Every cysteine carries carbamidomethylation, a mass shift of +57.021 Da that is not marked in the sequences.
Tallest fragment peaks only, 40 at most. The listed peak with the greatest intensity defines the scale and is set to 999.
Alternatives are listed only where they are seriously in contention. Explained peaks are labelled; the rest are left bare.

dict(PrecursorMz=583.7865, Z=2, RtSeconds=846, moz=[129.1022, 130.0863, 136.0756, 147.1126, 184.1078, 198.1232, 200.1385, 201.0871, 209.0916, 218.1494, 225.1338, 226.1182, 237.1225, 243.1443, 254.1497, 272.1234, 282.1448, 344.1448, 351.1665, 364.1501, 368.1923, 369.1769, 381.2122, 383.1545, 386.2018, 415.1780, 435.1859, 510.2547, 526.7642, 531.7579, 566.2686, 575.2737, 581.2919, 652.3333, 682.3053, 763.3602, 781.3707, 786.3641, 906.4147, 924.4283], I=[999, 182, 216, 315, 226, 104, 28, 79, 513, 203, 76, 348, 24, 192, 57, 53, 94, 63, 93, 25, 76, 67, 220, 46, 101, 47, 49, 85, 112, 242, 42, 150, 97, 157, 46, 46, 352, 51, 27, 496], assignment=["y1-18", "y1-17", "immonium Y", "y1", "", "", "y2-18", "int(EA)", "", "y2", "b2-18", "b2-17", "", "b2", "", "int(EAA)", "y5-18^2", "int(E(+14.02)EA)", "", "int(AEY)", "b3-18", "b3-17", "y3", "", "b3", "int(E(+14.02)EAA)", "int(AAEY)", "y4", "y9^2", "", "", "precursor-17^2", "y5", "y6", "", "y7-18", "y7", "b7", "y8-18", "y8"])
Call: NKE(+14.02)EAAEYAK
Estimated probability: 90%
Alternative assignments: none found
Modified residues: methylation on E3
Theoretical neutral mass: 1165.5615 Da
Error: -2.6 ppm
Intensity explained: 78%
From protein: Small ribosomal subunit protein eS6 (RPS6, P62753)
Organism: Homo sapiens
Precursor neutral mass: 1165.558 Da

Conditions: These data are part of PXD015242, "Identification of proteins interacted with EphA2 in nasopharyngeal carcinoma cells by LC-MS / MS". Source organism: Homo sapiens. Recorded for this sample: strain: 5-8F nasopharyngeal carcinoma cell line; material: cell lysate; health: nasopharyngeal carcinoma; extract: anti-EphA2 co-immunoprecipitate, SDS-PAGE in-gel tryptic digest. The proteins underwent trypsin digestion. MS2 spectra: HCD, acquired on Q Exactive.